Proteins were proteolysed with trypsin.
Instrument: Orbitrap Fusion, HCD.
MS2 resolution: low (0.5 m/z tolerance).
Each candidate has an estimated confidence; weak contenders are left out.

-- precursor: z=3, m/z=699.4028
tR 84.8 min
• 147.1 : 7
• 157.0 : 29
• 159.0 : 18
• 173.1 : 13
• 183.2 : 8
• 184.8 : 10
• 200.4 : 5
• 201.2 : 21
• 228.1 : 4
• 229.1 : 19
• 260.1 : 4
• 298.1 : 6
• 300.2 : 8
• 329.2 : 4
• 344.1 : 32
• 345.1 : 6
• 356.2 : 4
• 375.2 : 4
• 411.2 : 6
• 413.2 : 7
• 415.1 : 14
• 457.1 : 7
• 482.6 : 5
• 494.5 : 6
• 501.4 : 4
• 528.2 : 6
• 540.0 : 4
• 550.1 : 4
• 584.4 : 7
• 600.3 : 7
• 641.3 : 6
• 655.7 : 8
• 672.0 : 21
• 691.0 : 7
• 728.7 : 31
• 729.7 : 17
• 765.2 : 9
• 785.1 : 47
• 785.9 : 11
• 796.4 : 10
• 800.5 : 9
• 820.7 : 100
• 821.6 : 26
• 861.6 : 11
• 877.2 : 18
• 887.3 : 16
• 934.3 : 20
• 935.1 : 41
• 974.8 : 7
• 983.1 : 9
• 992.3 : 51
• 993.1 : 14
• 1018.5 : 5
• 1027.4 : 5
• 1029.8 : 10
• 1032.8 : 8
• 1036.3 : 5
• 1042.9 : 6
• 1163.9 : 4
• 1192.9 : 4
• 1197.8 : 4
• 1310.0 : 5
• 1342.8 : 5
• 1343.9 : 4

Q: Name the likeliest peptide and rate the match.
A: LDDLALLEDLEKQRALIK (confidence 99%)

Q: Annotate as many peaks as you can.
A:
ion	m/z
y14++	820.7
y17++	992.3
y13++	785.1
b3	344.1
y12++ or y6	728.7
a2	201.2
y11++	672.0
y16++	934.3
b2	229.1
y15++	877.2
y17-H2O++	983.1
b4	457.1
y5	600.3
y1	147.1
b5	528.2
b6	641.3
y11	1342.8
y9++	550.1
y11 isotope	1343.9
y2	260.1

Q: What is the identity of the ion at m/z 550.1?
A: m/z 550.1 is identified as y9++, representing the last 9 residues (LEKQRALIK), charge 2+.

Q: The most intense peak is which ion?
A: m/z 820.7: y14++, the last 14 residues (ALLEDLEKQRALIK), charge 2+.